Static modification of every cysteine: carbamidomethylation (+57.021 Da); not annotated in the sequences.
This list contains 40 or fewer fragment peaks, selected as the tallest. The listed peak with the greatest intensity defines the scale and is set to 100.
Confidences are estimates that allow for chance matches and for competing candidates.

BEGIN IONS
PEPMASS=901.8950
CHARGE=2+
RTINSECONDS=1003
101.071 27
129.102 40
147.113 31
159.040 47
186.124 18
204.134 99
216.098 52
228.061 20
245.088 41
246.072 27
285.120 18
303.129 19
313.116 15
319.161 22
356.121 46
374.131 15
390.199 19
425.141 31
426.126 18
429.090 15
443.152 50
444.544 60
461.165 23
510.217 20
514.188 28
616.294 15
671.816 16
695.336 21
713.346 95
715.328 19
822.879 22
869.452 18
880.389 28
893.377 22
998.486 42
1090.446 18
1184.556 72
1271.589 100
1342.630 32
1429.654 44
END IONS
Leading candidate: (carb)-DSQSASGEERPPEADGK
Assignment confidence: 99%
Mods: carbamylation on the N-terminus; Formula: C70H111N23O33; Precursor mass error: +2.2 ppm; Intensity explained: 85%; Bond coverage: 14 of 16; Organism: Homo sapiens; Measured neutral mass: 1801.775 Da; Residues the ladder does not order: G7-E8, P12-E13
Marked peaks: 1271.589 -> y12; 204.134 -> y2; 713.346 -> y7; 1184.556 -> y11; 216.098 -> int SQ; 443.152 -> b4-H2O; 159.040 -> b1; 356.121 -> b3-H2O; 1429.654 -> y14; 998.486 -> y9; 129.102 -> y1-H2O; 1342.630 -> y13; 147.113 -> y1; 514.188 -> b5-H2O; 101.071 -> immonium Q; 246.072 -> b2; 461.165 -> b4; 319.161 -> y3; 822.879 -> y16 2+; 893.377 -> p-NH3 2+; 695.336 -> y7-H2O; 228.061 -> b2-H2O; 510.217 -> int PPEAD; 390.199 -> y4; 715.328 -> y14 2+; 303.129 -> int SQS; 186.124 -> y2-H2O; 1090.446 -> b10; 285.120 -> int SQS-H2O; 869.452 -> y8; 671.816 -> y13 2+; 374.131 -> b3; 616.294 -> y6

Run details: Organism: Homo sapiens. For digestion, trypsin was used. These are HCD spectra.